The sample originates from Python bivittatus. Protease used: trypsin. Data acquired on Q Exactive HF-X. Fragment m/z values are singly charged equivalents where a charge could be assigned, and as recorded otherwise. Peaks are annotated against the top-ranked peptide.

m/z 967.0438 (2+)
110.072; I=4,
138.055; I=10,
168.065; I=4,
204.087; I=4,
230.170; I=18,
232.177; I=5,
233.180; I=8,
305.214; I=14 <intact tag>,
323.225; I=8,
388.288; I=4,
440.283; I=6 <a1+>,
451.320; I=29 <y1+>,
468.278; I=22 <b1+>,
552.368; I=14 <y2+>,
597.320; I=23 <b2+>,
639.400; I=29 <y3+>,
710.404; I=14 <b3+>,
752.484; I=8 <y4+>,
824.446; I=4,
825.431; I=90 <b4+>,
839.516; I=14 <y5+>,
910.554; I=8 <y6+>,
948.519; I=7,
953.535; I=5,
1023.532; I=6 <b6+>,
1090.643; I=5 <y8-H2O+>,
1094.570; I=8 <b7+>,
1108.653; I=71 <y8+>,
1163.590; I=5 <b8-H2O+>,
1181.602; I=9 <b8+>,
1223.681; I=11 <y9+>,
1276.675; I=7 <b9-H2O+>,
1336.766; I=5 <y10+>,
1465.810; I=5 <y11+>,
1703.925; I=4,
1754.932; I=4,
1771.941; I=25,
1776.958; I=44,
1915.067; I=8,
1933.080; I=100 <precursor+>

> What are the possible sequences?
1) (tmtpro)-YQ(deam)LDPTASISTK(tmtpro) (99%)

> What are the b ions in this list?
b1, b2, b3, b4, b6, b7 and b8.

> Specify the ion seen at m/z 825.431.
The signal at m/z 825.431 is annotated b4+: the first 4 residues (YQLD), charge 1+.

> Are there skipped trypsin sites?
Count: 0.

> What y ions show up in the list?
y1, y2, y3, y4, y5, y6, y8, y9, y10 and y11.